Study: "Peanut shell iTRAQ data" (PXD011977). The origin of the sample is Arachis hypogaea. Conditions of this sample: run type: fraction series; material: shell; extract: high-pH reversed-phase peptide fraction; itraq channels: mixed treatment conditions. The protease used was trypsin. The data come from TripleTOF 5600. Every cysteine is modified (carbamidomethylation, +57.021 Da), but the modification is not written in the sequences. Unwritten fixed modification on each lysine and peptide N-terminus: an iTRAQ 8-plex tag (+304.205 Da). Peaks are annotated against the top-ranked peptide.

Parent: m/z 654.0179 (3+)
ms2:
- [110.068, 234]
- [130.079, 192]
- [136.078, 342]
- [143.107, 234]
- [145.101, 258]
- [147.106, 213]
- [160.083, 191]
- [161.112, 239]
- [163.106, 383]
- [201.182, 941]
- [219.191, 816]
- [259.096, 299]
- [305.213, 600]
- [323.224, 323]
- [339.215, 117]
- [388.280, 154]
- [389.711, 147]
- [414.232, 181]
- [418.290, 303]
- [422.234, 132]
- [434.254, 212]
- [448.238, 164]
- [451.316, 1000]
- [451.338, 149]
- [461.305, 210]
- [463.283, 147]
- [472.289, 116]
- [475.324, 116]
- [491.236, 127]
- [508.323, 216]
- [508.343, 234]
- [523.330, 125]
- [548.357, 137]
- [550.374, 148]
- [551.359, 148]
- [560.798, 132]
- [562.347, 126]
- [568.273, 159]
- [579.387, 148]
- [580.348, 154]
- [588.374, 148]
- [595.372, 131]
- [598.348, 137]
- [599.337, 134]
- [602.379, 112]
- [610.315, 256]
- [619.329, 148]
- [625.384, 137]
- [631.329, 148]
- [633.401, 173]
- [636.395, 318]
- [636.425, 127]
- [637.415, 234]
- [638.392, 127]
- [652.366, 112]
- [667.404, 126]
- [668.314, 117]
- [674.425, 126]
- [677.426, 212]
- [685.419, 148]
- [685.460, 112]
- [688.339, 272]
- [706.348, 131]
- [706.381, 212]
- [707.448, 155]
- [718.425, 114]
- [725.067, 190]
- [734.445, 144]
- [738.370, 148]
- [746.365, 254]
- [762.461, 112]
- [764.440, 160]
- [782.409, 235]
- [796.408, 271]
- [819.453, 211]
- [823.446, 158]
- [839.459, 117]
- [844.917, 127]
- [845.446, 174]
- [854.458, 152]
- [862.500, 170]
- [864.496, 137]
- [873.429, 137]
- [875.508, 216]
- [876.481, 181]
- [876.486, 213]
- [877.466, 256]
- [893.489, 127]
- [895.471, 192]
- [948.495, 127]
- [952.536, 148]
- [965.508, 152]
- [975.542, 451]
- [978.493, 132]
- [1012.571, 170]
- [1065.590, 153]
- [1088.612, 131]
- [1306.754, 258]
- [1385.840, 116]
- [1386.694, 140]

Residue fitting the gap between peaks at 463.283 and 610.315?
A residue mass of 147.035, that of methionine (M) with oxidation, matches the observed gap of 147.032.

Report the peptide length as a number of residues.
13 residues in total.

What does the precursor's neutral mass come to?
Evaluating 3 × (m/z − 1.00728) gives 1959.032 Da.

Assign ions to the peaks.
305.213,whole tag
448.238,y5(2+)
451.316,y1
463.283,b2
562.347,y2-H2O
580.348,y2
610.315,b3
667.404,y3
782.409,y4
796.408,b5
877.466,b6-H2O
895.471,b6
952.536,y6
1065.590,b8

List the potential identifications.
SAM(ox)VSVIGLDSEK [very strong, 99%]

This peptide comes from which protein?
Malonyl-CoA:ACP transacylase (MAT) domain-containing protein (Ahy_A01g004327, A0A445EVS9), residues 350 to 362; number of other genes with the same peptide: 5.

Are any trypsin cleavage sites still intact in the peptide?
Count: 0.

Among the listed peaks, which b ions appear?
b2, b3, b5, b6 and b8.